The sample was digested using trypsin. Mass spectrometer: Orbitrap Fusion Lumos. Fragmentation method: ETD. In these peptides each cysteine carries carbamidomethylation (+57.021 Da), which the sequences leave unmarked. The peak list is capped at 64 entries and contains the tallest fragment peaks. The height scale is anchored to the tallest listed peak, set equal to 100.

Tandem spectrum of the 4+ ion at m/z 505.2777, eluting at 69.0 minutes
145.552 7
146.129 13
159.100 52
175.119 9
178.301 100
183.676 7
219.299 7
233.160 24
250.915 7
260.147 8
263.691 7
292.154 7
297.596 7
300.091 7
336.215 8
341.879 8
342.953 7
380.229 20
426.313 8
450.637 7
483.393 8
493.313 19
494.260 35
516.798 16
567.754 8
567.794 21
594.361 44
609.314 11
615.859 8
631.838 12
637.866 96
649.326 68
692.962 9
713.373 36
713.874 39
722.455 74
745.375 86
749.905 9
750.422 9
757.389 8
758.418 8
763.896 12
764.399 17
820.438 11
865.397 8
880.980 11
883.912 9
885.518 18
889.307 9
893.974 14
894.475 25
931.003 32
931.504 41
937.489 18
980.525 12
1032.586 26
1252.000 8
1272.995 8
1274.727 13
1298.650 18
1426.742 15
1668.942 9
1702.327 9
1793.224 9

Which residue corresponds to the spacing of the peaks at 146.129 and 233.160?
The gap equals 87.031 and corresponds to serine (S), which has a residue mass of 87.032.

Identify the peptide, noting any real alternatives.
KSFLTKYFNKQPYPTR, high, 99%

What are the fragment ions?
146.129 (c1); 159.100 (z1); 175.119 (y1); 233.160 (c2); 260.147 (z2); 380.229 (c3); 493.313 (c4); 494.260 (z8++); 516.798 (c8++); 567.794 (z9++); 594.361 (c5); 637.866 (c10++); 649.326 (z10++); 713.373 (z11++); 713.874 (z11++ 13C); 722.455 (c6); 745.375 (z6); 750.422 (c12++); 763.896 (z12++); 764.399 (z12++ 13C); 820.438 (z13++); 885.518 (c7); 893.974 (z14++); 894.475 (z14++ 13C); 931.003 (c15++); 931.504 (c15++ 13C); 937.489 (z15++); 1032.586 (c8); 1274.727 (c10); 1298.650 (z10+H); 1426.742 (z11+H)